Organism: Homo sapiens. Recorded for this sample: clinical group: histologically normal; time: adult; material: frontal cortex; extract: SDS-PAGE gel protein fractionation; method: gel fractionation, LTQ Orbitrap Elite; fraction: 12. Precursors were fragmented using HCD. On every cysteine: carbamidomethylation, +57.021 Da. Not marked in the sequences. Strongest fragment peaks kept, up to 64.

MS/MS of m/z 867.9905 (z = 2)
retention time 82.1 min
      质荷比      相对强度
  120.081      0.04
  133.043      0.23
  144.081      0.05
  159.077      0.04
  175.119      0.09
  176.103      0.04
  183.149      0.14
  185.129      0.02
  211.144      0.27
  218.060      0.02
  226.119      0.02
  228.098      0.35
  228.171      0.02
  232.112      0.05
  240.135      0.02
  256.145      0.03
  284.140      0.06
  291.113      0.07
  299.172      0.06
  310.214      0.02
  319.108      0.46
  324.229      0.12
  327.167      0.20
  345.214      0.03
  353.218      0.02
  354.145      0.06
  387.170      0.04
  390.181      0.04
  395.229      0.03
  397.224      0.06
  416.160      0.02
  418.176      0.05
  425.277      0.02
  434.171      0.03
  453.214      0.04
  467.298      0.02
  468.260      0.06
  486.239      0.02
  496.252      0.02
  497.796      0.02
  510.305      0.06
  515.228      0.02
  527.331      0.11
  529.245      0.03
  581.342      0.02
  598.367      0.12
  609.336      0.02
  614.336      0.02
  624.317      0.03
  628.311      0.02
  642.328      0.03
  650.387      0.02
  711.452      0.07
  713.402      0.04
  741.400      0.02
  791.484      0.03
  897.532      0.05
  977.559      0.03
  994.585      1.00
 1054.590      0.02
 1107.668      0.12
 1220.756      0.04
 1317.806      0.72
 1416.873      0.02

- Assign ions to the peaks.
    133.043 C(cam) immonium
  159.077 b2
  175.119 y1
  183.149 internal PL-CO
  185.129 internal LA
  211.144 internal PL
  218.060 internal GC
  240.135 internal APA
  256.145 internal PW-CO
  284.140 internal PW
  291.113 a3
  310.214 internal VPL
  319.108 b3
  324.229 internal PLL
  353.218 internal LAPA
  390.181 a4
  397.224 internal LPW
  418.176 b4
  468.260 internal PWLA
  497.796 y9++
  510.305 y5-NH3
  515.228 b5
  527.331 y5
  581.342 y6-NH3
  598.367 y6
  628.311 b6
  711.452 y7
  713.402 a7
  741.400 b7
  897.532 y8
  977.559 y9-NH3
  994.585 y9
  1107.668 y10
  1220.756 y11
  1317.806 y12
  1416.873 y13

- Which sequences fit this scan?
  TGCVPLLPWLAPAALR
How sure: very strong
Also possible: none

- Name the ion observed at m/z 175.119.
  m/z 175.119 is due to y1, that is, the last residue (R), charge 1+.

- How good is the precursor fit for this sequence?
  Referenced to the computed m/z of 867.9898, the error is +0.8 ppm.

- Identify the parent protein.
  Neurochondrin (NCDN, Q9UBB6), residues 645 to 660.

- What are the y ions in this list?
  y1, y5, y6, y7, y8, y9, y10, y11, y12 and y13.